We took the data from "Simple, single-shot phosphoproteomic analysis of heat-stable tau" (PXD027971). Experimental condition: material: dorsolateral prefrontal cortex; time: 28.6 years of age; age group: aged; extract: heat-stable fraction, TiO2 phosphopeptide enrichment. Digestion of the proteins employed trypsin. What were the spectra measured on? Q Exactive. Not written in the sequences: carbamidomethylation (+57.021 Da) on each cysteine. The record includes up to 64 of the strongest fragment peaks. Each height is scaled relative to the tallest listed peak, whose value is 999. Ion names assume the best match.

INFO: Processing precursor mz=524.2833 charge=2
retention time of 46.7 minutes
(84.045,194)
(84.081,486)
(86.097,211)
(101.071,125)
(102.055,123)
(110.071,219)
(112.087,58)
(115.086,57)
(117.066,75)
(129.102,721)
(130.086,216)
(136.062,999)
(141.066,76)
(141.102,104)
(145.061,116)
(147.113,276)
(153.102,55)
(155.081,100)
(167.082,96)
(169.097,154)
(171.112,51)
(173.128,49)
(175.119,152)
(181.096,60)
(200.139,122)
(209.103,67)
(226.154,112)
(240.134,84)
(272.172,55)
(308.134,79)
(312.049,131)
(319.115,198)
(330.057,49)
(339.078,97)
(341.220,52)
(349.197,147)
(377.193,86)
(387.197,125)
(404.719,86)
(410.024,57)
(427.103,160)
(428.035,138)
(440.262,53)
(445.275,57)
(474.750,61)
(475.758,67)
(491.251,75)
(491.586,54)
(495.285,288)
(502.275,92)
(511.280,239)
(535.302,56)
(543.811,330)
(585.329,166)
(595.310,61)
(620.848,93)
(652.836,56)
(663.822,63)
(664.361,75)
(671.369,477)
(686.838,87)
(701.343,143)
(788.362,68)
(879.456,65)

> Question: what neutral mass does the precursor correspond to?
Applying (m/z − 1.00728) × 2 yields 1046.552 Da.

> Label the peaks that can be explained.
- imm E-H2O, 84.045
- imm K-NH3, 84.081
- imm L/I, 86.097
- imm Q, 101.071
- imm E, 102.055
- imm H, 110.071
- y1-H2O, 129.102
- y1-NH3, 130.086
- a2, 141.102
- y1, 147.113
- b2, 169.097
- b3, 240.134
- a4, 349.197
- b4, 377.193
- y7 2+, 404.719
- y4, 445.275
- y9 2+, 475.758
- y6, 671.369
- b8, 788.362
- y8, 879.456

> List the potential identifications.
1. PAAHPEGQLK (very strong, 99%)

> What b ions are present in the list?
b2, b3, b4 and b8.

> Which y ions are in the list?
y1, y4, y6, y7, y8 and y9.